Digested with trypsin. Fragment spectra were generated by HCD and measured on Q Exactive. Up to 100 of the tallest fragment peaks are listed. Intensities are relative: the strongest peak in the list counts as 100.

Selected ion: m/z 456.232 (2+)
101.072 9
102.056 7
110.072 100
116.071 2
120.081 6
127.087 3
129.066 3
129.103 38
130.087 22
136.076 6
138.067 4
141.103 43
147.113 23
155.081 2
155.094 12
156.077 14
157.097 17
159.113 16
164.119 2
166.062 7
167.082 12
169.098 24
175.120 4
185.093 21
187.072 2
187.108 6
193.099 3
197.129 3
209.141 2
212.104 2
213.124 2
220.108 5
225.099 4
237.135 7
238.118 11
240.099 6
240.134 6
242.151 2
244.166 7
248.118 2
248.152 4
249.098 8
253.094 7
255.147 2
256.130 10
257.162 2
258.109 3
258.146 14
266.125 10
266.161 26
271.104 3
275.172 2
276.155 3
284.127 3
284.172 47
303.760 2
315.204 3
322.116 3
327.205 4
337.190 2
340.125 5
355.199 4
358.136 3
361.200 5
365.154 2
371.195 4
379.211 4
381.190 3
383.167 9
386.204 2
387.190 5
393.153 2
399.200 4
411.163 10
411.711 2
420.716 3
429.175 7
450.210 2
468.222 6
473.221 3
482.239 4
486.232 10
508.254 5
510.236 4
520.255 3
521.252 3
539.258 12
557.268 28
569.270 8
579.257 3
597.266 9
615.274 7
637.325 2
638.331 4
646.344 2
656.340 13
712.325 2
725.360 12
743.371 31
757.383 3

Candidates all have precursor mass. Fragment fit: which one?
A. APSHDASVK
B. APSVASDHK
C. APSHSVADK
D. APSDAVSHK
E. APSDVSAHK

Choose B, APSVASDHK. How many b and y ions does each candidate match? 7 for A, 11 for B, 6 for C, 7 for D and 7 for E.

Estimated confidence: 0.99
Annotated peaks: imm H (110.072); y2 (284.172); a2 (141.103); y1-H2O (129.103); y7 (743.371); y5 (557.268); y2-H2O (266.161); b2 (169.098); y1 (147.113); y1-NH3 (130.087); int PS (185.093); int PS-CO (157.097); int SV-CO (159.113); int SVA (258.146); y6 (656.340); y5-H2O (539.258); y7-H2O (725.360); int PS-H2O (167.082); b3-H2O (238.118); y4 (486.232); int ASDH (411.163); b3 (256.130); int DH (253.094); int SV (187.108); int SVA-H2O (240.134); y4-H2O (468.222); int SDH (340.125); y3 (399.200); y6-H2O (638.331); b4 (355.199); int DH-CO (225.099); a4 (327.205); int SDH-H2O (322.116); y3-H2O (381.190); y8++ (420.716); b4-H2O (337.190); y8-H2O++ (411.711)